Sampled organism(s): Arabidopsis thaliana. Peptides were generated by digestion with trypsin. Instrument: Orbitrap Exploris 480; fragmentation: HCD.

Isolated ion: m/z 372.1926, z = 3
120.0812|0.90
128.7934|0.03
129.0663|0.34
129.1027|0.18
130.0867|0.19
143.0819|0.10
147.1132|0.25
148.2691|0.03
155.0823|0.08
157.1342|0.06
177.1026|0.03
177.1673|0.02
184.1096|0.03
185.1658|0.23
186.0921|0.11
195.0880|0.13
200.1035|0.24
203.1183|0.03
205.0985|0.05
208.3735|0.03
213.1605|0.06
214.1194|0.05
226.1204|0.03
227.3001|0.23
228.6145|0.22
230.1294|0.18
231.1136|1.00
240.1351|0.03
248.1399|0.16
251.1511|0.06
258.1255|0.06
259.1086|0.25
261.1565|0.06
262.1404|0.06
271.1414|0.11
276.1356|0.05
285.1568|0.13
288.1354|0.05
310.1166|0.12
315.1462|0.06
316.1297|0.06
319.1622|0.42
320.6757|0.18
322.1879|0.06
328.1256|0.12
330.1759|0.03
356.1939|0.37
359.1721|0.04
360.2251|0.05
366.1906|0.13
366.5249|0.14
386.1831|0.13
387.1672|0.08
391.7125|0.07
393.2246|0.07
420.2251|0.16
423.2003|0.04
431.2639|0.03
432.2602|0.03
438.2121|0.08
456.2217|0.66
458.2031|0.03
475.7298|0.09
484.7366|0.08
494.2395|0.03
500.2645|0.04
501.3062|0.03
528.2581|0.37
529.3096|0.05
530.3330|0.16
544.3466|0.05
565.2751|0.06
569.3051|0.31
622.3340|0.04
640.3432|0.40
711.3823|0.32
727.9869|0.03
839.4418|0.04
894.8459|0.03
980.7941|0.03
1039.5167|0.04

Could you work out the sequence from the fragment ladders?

The neutral mass is 1113.556 Da for the 3+ precursor at m/z 372.1926.

Take water plus a proton (19.018) as the start and read the y series from the C-terminus:
y1 147.1132: +128.0954 = K
y2 262.1404: +115.0272 = D
y3 319.1622: +57.0218 = G
y4 456.2217: +137.0595 = H
y5 569.3051: +113.0834 = L/I
y6 640.3432: +71.0381 = A
y7 711.3823: +71.0391 = A
y? 839.4418: +128.0595 = a gap, perhaps Q, or A + G
MH+ - last y ion: 275.12 = a gap, perhaps F + Q, or K + M(+15.99)

Partial sequence: [gap 275.12][gap 128.0595]AALHGDK. Read L as L or I.

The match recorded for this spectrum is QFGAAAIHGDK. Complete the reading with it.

275.12: QF, 275.127 by calculation
128.0595: GA, 128.059 by calculation
Peptide mass: 1113.557 Da (calculated).

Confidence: high, 99%
Peak assignments: 120.0812 -> Imm-F, 129.0663 -> int GA, 129.1027 -> y1-18, 130.0867 -> y1-17, 143.0819 -> int AA, 147.1132 -> y1, 177.1026 -> int FG-28, 195.0880 -> int HG, 200.1035 -> int GAA, 205.0985 -> int FG, 214.1194 -> int AAA, 228.6145 -> y4^2+, 248.1399 -> a2, 251.1511 -> int IH, 258.1255 -> b2-18, 259.1086 -> b2-17, 262.1404 -> y2, 271.1414 -> int GAAA, 276.1356 -> b2, 285.1568 -> y5^2+, 310.1166 -> int HGD, 315.1462 -> b3-18, 316.1297 -> b3-17, 319.1622 -> y3, 320.6757 -> y6^2+, 322.1879 -> int AIH, 356.1939 -> y7^2+, 366.1906 -> prec-18^3+, 366.5249 -> prec-18^3+ M+1, 386.1831 -> b4-18, 387.1672 -> b4-17, 391.7125 -> y8^2+, 393.2246 -> int AAIH, 420.2251 -> y9^2+, 423.2003 -> int IHGD, 438.2121 -> y4-18, 456.2217 -> y4, 458.2031 -> b5-17, 475.7298 -> b10-18^2+, 484.7366 -> b10^2+, 528.2581 -> b6-18, 569.3051 -> y5, 622.3340 -> y6-18, 640.3432 -> y6, 711.3823 -> y7, 839.4418 -> y9